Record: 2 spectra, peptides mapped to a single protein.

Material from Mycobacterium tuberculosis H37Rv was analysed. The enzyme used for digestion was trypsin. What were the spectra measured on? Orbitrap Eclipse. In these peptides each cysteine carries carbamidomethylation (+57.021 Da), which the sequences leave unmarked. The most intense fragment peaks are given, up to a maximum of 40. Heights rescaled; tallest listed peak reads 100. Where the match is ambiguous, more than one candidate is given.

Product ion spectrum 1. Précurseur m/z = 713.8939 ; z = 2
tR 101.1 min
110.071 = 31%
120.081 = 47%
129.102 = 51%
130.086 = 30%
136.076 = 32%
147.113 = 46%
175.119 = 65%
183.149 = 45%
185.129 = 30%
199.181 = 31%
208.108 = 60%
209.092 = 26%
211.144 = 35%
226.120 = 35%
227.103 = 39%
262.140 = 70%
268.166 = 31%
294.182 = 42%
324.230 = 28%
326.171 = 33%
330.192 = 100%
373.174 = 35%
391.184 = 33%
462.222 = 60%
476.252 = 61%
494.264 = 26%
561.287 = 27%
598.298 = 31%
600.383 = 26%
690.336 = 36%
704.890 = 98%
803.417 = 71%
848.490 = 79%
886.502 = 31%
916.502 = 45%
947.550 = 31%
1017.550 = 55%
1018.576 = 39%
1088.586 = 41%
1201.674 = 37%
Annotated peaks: 147.113 y1+ | 262.140 y2+ | 391.184 y3+ | 462.222 y4+ | 561.287 y5+ | 690.336 y6+ | 803.417 y7+ | 916.502 y8+ | 1017.550 y9+ | 1088.586 y10+ | 1201.674 y11+ | 226.120 b2+ | 129.102 y1-H2O+ | 130.086 y1-NH3+ | 373.174 y3-H2O+ | 208.108 b2-H2O+ | 209.092 b2-NH3+ | 494.264 b5-NH3+ | 848.490 b8-H2O+ | 704.890 p-H2O++ | 183.149 int. PI-CO | 185.129 int. IA | 211.144 int. PI
Peptide call: QPIATILEVAEDK, 99%

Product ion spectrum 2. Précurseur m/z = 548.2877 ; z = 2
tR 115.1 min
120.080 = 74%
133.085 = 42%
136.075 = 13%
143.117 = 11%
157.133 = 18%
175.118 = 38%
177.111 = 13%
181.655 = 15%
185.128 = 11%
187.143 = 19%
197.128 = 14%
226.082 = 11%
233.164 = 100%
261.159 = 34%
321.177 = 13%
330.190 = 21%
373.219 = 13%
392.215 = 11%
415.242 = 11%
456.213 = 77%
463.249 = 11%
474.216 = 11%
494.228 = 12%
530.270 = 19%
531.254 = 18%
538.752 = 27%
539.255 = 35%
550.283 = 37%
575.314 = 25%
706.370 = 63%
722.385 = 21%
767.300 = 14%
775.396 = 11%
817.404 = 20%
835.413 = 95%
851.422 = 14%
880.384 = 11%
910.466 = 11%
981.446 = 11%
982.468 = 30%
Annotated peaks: 321.177 y3+ | 392.215 y4+ | 463.249 y5+ | 550.283 y6+ | 706.370 y8+ | 835.413 y9+ | 982.468 y10+ | 261.159 b2+ | 775.396 b8+ | 817.404 y9-H2O+ | 233.164 a2+ | 120.080 Imm-F
Peptide call: LFEGVSAASSK, 99%

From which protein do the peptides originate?
Methionine synthase (metH, O33259).

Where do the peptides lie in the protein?
LFEGVSAASSK (622-632), QPIATILEVAEDK (767-779).

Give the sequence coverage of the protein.
Of the 1192 residues in the protein, the peptides cover 24, or 2%.